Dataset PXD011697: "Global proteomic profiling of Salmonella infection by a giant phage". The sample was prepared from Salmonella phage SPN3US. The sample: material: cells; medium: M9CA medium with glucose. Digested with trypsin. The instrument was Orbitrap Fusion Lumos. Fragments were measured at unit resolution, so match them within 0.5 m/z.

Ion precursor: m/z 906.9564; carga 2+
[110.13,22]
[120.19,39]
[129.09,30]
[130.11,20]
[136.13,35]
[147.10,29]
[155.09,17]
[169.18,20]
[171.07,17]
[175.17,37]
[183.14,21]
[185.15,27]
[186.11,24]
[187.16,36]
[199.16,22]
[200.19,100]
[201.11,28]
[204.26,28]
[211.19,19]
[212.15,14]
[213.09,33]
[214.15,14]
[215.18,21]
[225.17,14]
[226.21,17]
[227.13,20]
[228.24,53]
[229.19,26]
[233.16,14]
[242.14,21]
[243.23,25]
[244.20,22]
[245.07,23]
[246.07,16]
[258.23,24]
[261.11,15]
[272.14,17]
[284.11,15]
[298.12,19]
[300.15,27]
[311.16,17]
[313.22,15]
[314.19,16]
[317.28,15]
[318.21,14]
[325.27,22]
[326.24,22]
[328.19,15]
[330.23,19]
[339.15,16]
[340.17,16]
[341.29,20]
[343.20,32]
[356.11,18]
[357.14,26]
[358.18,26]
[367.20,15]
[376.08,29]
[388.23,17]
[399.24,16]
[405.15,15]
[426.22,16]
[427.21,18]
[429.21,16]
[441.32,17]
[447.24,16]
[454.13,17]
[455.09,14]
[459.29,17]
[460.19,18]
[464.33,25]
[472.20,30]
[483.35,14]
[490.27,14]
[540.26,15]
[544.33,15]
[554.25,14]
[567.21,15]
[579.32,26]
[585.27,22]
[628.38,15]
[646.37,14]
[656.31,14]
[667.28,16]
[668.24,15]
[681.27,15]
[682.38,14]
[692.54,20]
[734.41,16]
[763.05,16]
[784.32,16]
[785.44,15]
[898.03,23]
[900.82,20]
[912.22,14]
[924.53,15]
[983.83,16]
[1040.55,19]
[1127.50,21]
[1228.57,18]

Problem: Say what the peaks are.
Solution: {"Imm-F": 120.19, "y1-H2O": 129.09, "Imm-Y": 136.13, "y1": 147.10, "y2-NH3": 187.16, "a2": 200.19, "y2": 204.26, "b2-NH3": 211.19, "b2": 228.24, "y3": 317.28, "b3-H2O": 325.27, "b3-NH3": 326.24, "b3": 343.20, "b4-H2O": 454.13, "y4": 464.33, "b4": 472.20, "y5": 579.32, "b5": 585.27, "y6": 692.54, "precursor-H2O++": 898.03, "y9": 1040.55, "y10": 1127.50, "y11": 1228.57}

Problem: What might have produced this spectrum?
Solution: NIDELTSGYQIDFIGK
Certainty: very strong

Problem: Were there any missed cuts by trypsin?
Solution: No site was missed.

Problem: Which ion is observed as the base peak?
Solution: m/z 200.19 corresponds to a2, i.e. the first 2 residues (NI), charge 1+, minus CO.

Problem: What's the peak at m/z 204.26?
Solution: The signal at m/z 204.26 corresponds to y2, namely the last 2 residues (GK), charge 1+.